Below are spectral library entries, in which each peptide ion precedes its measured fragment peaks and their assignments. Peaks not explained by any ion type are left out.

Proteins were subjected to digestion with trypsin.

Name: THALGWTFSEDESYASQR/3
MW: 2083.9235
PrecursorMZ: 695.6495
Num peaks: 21
102.056 16 E immonium
120.081 100 F immonium
136.076 39 Y immonium
159.090 22 W immonium
175.117 21 y1
217.084 18 int SE
239.114 16 b2
310.148 20 b3
390.211 29 y3
461.244 51 y4
480.257 15 b5
624.311 48 y5
638.344 20 a6
666.336 31 b6
711.343 75 y6
749.374 38 b7-H2O
767.384 38 b7
840.387 39 y7
955.412 58 y8
1084.454 25 y9
1171.488 39 y10
Chance of being right: 99%

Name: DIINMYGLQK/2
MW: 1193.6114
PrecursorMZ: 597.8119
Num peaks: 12
136.076 25 Y immonium
147.113 20 y1
201.123 100 a2
229.118 33 b2
258.146 10 y2-NH3
275.173 10 y2
445.277 18 y4
608.343 29 y5
739.378 23 y6
836.403 14 y7-NH3
853.428 57 y7
966.507 30 y8
Chance of being right: 99%

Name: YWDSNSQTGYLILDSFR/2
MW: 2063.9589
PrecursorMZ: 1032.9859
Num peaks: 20
136.075 54 Y immonium
159.090 30 W immonium
175.119 16 y1
322.154 42 a2
350.151 31 b2
409.220 48 y3
465.177 20 b3
524.248 34 y4
637.331 65 y5
750.416 49 y6
863.504 47 y7
1026.567 23 y8
1083.584 92 y9
1184.635 100 y10
1294.671 16 y11-H2O
1312.693 41 y11
1399.722 57 y12
1513.775 26 y13
1600.799 30 y14
1715.817 36 y15
Chance of being right: 99%

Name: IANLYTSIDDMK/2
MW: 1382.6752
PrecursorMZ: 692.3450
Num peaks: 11
129.102 100 y1-H2O
136.076 36 Y immonium
147.113 16 y1
185.129 22 b2
299.175 24 b3
508.204 8 y4
708.326 14 y6
809.371 30 y7
972.431 38 y8
1085.524 10 y9
1199.554 10 y10
Chance of being right: 99%